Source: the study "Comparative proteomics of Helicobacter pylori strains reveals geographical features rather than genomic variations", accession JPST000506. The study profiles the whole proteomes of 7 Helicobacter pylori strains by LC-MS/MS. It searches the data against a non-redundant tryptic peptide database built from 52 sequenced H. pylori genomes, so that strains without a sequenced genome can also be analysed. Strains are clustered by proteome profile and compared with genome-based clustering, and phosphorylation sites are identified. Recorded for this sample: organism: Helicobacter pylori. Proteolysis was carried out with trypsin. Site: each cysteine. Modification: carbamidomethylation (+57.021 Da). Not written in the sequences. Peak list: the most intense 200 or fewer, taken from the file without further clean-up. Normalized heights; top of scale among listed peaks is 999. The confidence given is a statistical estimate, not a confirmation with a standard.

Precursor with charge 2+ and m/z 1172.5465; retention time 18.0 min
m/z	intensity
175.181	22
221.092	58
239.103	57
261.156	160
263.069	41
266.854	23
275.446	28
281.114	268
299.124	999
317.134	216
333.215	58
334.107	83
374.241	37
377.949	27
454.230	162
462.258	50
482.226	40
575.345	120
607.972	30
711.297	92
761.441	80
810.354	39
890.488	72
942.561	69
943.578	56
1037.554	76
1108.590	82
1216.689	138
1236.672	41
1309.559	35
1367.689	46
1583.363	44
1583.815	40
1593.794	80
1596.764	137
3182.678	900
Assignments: 333.215 -> y3; 462.258 -> y4; 575.345 -> y5; 761.441 -> y7; 890.488 -> y8; 1037.554 -> y9; 1108.590 -> y10; 1236.672 -> y11; 1367.689 -> y12; 1596.764 -> y14
Possible sequences:
* VLADM[Oxidation]AMNDMQAFESVLESVK - 55%
* VLADMAM[Oxidation]NDMQAFESVLESVK - 40%
Source protein: Large ribosomal subunit protein bL20 (rplT, A0A0L0Q7E5); Protein positions: 93-113